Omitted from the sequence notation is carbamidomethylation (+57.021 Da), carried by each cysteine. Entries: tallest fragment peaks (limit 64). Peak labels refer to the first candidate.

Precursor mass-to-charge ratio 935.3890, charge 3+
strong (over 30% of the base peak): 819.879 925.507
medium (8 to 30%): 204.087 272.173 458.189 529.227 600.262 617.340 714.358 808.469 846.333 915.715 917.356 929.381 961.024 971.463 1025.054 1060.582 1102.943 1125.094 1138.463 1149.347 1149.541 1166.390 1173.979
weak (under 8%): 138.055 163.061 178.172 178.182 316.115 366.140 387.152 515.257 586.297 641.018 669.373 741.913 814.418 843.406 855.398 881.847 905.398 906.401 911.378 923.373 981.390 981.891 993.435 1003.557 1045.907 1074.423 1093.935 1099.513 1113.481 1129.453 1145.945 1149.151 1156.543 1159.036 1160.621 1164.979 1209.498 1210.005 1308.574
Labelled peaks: 272.173 = y2, 515.257 = y5, 586.297 = y6, 714.358 = y8, 843.406 = y9, 971.463 = y11, 1099.513 = y13, 1156.543 = y14, 846.333 = y19++, 881.847 = y20++, 981.390 = y23++, 1045.907 = y24++, 1074.423 = y25++, 1102.943 = y26++, 1138.463 = y27++, 1173.979 = y28++, 1209.498 = y29++, 316.115 = b3, 387.152 = b4, 458.189 = b5, 529.227 = b6, 600.262 = b7, 1113.481 = b14, 1093.935 = y26-H2O++, 1129.453 = y27-H2O++, 1164.979 = y28-H2O++, 929.381 = parent-H2O+++, 981.891 = y23++ isotope, 1210.005 = y29++ isotope
Peptide call: DEAAAAAGGEGAAAPGEQAGGAGAEGAAGGEPR, carrying an iron(III) ion in place of three protons (+52.911 Da) at an undetermined site (0.90)
Source protein: Myristoylated alanine-rich C-kinase substrate (Marcks, P26645) | Species: Mus musculus

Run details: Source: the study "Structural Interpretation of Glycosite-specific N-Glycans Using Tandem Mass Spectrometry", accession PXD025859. Sample conditions: organism: Mus musculus; material: brain; treatment: hexosaminidase. Digest: trypsin. Fragmentation: HCD; instrument: Orbitrap Fusion Lumos.